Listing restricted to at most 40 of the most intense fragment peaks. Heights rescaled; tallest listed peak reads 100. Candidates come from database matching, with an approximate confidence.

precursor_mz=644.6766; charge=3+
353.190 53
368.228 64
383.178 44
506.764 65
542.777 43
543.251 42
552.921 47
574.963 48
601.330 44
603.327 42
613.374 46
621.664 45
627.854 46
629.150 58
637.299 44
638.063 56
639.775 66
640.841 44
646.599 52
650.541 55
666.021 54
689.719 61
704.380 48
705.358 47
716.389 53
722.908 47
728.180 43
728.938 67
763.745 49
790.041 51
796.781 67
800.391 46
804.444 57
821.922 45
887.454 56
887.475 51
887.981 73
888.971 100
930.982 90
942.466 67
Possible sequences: {"ASSNQQRVASVVAHELVH": "good"}
Chemical formula: C81H134N28O27; Theoretical neutral mass: 1930.9973 Da; Error: +5.5 ppm; Cleavages seen: 8 of 17; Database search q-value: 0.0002; Organism: Mus musculus; Stretches of unproven order: S3-Q5, Q6-A9, S10-V11, A13-E15, L16-V17
Ion assignments: y6++ (353.190) | y3 (368.228) | b13-H2O++ (640.841) | y6 (705.358) | y13++ (722.908) | y7 (804.444) | y16++ (887.475) | y16++ M+1 (887.981) | b17++ (888.971) | y17++ (930.982) | b9 (942.466)

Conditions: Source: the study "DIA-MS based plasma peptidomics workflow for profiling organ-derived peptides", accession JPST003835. Source organism: Mus musculus. Recorded for this sample: material: liver; extract: endogenous peptide extract. Digestion: none; peptides measured without protease treatment. These spectra were measured on timsTOF HT.